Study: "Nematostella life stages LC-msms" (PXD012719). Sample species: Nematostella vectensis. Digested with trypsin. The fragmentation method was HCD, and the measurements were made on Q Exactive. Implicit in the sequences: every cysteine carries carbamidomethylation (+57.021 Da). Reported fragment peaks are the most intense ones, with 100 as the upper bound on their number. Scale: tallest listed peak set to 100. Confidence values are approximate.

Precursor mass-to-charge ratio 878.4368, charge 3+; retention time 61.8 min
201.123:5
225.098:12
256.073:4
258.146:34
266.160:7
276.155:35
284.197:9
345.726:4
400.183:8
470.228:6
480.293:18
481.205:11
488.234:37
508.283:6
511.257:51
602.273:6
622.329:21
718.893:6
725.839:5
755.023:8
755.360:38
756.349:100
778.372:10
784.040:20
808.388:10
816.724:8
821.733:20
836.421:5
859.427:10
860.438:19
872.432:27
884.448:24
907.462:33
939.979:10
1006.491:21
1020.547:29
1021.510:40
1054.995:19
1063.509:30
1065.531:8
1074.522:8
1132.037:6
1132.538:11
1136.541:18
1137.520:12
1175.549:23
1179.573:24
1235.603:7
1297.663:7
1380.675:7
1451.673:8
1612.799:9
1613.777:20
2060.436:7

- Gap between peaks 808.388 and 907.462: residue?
  Between the peaks lies a gap of 99.074, matching valine (V), for which the residue mass is 99.068.

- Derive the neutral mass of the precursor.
  2632.289 Da. Working: subtract the proton mass 1.00728 from the m/z, then multiply by 3.

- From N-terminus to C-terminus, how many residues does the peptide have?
  It has 24 residues.

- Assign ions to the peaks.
  201.123 [int(LS)], 225.098 [int(SH)], 258.146 [y2-H2O], 266.160 [int(HK)], 276.155 [y2], 284.197 [b3], 400.183 [int(NGEV)], 470.228 [y4-H2O], 480.293 [a5], 481.205 [int(PGNPD)], 488.234 [y4], 508.283 [b5], 511.257 [y9^2], 602.273 [y5], 622.329 [b6], 725.839 [y13^2], 756.349 [y7], 784.040 [y21^3], 808.388 [b8], 821.733 [y22^3], 859.427 [y23^3], 872.432 [prec-H2O^3], 884.448 [y8], 907.462 [b9], 1006.491 [y18^2], 1020.547 [b10], 1021.510 [y9], 1054.995 [y19-NH3^2], 1063.509 [y19^2], 1132.037 [y20^2], 1132.538 [y20^2 isotope], 1136.541 [y10], 1175.549 [y21^2], 1179.573 [b22^2], 1235.603 [y11], 1297.663 [b12], 1380.675 [b13-H2O], 1612.799 [b15], 1613.777 [y14]

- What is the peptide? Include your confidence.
  GILSHNGEVIYNTVDHKPGNPDEK
Confidence in the match: 99%